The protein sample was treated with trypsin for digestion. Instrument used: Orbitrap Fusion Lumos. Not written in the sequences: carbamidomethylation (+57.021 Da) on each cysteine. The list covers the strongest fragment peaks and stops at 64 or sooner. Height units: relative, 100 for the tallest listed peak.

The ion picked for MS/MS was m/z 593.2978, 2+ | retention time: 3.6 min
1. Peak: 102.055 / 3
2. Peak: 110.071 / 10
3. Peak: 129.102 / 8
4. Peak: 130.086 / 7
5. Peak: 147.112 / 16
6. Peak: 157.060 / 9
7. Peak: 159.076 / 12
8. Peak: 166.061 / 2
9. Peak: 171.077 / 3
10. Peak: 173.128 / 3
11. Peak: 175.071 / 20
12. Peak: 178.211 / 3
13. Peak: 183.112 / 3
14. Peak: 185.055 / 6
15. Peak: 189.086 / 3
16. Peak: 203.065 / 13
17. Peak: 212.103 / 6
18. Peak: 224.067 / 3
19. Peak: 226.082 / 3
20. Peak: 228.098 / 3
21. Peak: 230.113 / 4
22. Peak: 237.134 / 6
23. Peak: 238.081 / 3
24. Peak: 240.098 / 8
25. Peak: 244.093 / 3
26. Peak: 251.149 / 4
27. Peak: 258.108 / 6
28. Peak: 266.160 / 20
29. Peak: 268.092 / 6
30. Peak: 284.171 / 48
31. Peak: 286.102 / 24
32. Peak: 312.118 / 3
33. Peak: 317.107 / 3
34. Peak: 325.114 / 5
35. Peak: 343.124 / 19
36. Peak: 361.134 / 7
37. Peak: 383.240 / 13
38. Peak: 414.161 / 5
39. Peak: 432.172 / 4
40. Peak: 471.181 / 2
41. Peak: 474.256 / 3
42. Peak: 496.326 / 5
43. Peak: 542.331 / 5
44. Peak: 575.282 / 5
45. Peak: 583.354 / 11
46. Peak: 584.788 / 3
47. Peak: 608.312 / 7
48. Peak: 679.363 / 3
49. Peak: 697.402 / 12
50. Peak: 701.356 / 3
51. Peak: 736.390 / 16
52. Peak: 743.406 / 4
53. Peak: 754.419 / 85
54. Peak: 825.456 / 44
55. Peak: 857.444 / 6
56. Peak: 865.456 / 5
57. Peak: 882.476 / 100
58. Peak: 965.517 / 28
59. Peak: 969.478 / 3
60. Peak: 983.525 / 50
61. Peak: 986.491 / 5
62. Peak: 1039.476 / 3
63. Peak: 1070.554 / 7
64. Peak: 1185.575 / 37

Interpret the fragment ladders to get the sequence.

For precursor m/z 593.2978 and charge 2+: neutral mass 1184.581 Da.

y ladder as read from the C-terminus, with water plus a proton (19.018) as the base:
y1 147.112: +128.094 = K
y2 284.171: +137.059 = H
y3 383.240: +99.069 = V
y4 496.326: +113.086 = L/I
y5 583.354: +87.028 = S
y6 697.402: +114.048 = N
y7 754.419: +57.017 = G
y8 825.456: +71.037 = A
y9 882.476: +57.020 = G
y10 983.525: +101.049 = T
y11 1070.554: +87.029 = S
From the final y ion to the full peptide (MH+): 115.03 = D

Reading the b ions from the N-terminus, with a proton (1.007) as the start:
b2 203.065: +202.058 = a gap (could be A + M, or D + S, in either order)
b4 361.134: +158.069 = a gap (could be A + S, or G + T, in either order)
b5 432.172: +71.038 = A
b(n) 1039.476: +607.304 = a stretch of undetermined residues
From the last b ion to the whole peptide (MH+, less water): 128.10 = K

The peptide in the match is DSTGAGNSLVHK, at 1184.579 Da by calculation. The ladders do not distinguish L from I.

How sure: secure, 99%
Marked peaks: 110.071 imm(H); 129.102 y1-H2O; 130.086 y1-NH3; 147.112 y1; 159.076 internal TG; 171.077 internal ST-H2O; 175.071 a2; 185.055 b2-H2O; 189.086 internal ST; 203.065 b2; 212.103 internal TGA-H2O; 230.113 internal TGA; 237.134 internal VH; 266.160 y2-H2O; 284.171 y2; 286.102 b3-H2O; 343.124 b4-H2O; 361.134 b4; 383.240 y3; 414.161 b5-H2O; 432.172 b5; 471.181 b6-H2O; 496.326 y4; 583.354 y5; 584.788 prec-NH3++; 697.402 y6; 754.419 y7; 825.456 y8; 865.456 y9-NH3; 882.476 y9; 965.517 y10-H2O; 983.525 y10; 1039.476 b11; 1070.554 y11; 1185.575 prec